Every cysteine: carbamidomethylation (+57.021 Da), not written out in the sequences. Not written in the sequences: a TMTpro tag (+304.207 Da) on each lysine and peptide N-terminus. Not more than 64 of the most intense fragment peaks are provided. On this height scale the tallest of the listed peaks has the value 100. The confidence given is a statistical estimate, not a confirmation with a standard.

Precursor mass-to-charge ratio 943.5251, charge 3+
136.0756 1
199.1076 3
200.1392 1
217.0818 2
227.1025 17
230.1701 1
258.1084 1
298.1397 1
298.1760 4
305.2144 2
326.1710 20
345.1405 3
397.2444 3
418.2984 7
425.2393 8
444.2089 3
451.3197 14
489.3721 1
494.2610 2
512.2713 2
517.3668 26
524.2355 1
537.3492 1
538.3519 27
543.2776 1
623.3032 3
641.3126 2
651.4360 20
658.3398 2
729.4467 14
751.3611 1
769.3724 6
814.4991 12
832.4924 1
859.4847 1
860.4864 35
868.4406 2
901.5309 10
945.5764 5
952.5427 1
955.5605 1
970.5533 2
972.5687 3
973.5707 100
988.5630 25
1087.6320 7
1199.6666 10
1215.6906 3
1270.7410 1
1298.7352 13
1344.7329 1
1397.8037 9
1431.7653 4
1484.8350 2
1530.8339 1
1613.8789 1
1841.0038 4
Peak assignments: 973.5707 = b6 | 860.4864 = b5 | 538.3519 = y2 | 517.3668 = b2 | 988.5630 = y6 | 651.4360 = y3 | 326.1710 = internal PEV | 227.1025 = internal PE | 729.4467 = b4 | 451.3197 = y1 | 1298.7352 = b9 | 814.4991 = y4 | 901.5309 = y5 | 1199.6666 = b8 | 1397.8037 = b10 | 425.2393 = internal PEVV | 418.2984 = b1 | 1087.6320 = y7 | 945.5764 = a6 | 1431.7653 = y10 | 1841.0038 = b14 | 345.1405 = internal SEQ | 1215.6906 = y8 | 199.1076 = internal PE-CO | 444.2089 = internal VSEQ | 512.2713 = internal PEVVS | 217.0818 = internal SE | 970.5533 = y6-H2O | 1484.8350 = b11 | 305.2144 = cleaved tag | 641.3126 = internal PEVVSE | 1344.7329 = y9 | 1613.8789 = b12 | 832.4924 = a5 | 258.1084 = internal EQ | 1530.8339 = y11 | 955.5605 = b6-H2O | 1270.7410 = a9 | 489.3721 = a2 | 136.0756 = immonium Y
Proposed peptides:
- LVPDMIPEVVSEQVSSYLSK - confident
Modified residues: only the fixed ones; Explained intensity: 92%; Bond coverage: 17 of 19; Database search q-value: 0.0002; Neutral mass: 2827.553 Da; Residues whose order the peaks leave open: P3-D4, P7-E8

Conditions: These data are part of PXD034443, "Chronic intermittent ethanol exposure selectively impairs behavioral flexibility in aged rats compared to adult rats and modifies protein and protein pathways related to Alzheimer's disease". The sample under study is from Rattus norvegicus. The proteins were cleaved with trypsin. Measured on Q Exactive HF.